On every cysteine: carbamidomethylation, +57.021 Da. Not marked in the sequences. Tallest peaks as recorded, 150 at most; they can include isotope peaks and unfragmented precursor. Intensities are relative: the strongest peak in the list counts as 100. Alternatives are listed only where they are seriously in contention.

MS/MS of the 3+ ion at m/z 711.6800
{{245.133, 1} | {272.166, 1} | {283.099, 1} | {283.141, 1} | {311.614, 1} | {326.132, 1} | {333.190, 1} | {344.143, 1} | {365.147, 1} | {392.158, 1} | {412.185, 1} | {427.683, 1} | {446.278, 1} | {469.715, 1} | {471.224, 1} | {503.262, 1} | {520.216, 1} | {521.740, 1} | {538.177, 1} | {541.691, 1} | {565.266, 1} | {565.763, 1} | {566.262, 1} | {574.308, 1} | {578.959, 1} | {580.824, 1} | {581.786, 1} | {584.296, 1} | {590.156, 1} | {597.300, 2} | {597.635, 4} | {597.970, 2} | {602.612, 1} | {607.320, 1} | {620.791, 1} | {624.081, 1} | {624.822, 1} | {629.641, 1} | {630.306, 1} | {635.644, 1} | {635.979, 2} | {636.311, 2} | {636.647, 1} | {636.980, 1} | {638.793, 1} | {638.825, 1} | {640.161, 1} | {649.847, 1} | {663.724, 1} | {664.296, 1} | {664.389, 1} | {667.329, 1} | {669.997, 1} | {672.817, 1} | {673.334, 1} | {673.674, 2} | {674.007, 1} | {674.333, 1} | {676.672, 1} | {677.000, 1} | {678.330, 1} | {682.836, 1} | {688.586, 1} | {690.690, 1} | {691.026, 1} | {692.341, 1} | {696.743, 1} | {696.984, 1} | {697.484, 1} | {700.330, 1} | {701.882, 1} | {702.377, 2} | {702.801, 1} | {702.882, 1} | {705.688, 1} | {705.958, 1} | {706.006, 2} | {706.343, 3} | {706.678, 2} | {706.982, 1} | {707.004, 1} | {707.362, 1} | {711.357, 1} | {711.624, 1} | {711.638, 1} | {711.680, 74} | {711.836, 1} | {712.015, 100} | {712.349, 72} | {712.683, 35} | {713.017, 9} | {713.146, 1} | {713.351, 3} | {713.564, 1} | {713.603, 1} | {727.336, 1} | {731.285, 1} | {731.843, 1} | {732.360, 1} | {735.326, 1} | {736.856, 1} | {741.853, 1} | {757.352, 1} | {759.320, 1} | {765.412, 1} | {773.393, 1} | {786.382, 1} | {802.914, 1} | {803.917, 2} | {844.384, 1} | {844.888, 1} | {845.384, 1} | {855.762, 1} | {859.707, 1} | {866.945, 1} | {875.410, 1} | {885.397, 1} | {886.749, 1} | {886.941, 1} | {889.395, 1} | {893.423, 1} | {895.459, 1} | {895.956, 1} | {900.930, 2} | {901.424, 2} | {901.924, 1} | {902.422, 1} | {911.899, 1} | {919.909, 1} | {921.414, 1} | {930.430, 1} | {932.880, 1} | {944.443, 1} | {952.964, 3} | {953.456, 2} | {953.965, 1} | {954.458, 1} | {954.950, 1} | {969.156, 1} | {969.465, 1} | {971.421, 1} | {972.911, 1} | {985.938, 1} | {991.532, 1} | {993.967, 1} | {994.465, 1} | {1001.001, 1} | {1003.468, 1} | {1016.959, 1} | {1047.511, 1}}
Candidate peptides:
1) DLDGQSDKRNPQDFALWK (prob. 99%)
Chemical formula: C93H141N27O31 | Intensity explained: 81% | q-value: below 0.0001 | Protein: Cysteine--tRNA ligase (cysS, A0ABY0LMX5) | Protein positions: 188-205 | Observed mass: 2132.018 Da
Assignments: 712.015 = precursor³⁺ M+1, 711.680 = precursor³⁺, 712.349 = precursor³⁺ M+2, 712.683 = precursor³⁺ M+3, 952.964 = y16²⁺, 706.343 = precursor-NH3³⁺ M+1, 635.979 = y16³⁺ M+1, 706.006 = precursor-NH3³⁺, 702.377 = y11²⁺ M+1, 901.424 = b16²⁺ M+1, 706.678 = precursor-NH3³⁺ M+2, 900.930 = b16²⁺, 636.311 = y16³⁺ M+2, 701.882 = y11²⁺, 705.688 = precursor-H2O³⁺, 664.389 = y5, 802.914 = y13²⁺, 565.266 = b10²⁺, 635.644 = y16³⁺, 895.956 = y15²⁺ M+1, 944.443 = y16-NH3²⁺, 702.882 = y11²⁺ M+2, 902.422 = b16²⁺ M+3, 735.326 = b13²⁺, 895.459 = y15²⁺, 844.384 = b15²⁺, 901.924 = b16²⁺ M+2, 844.888 = b15²⁺ M+1, 636.647 = y16³⁺ M+3, 333.190 = y2, 994.465 = b17²⁺ M+1, 1001.001 = y17-NH3²⁺, 993.967 = b17²⁺, 886.941 = y15-NH3²⁺, 344.143 = b3, 845.384 = b15²⁺ M+2, 446.278 = y3, 566.262 = b10²⁺ M+2, 866.945 = y14²⁺, 326.132 = b3-H2O, 731.285 = b7, 565.763 = b10²⁺ M+1

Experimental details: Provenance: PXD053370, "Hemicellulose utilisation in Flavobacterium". Source organism: Flavobacterium sp. F52. Whole-cell proteomics of Flavobacterium strains grown on xyloglucan versus glucose as sole carbon source to identify the machinery for xyloglucan utilisation. Triplicate cultures were compared by label-free quantification, revealing an induced polysaccharide utilisation locus (XyGUL). Digested with trypsin. Instrument for these spectra: Orbitrap Fusion.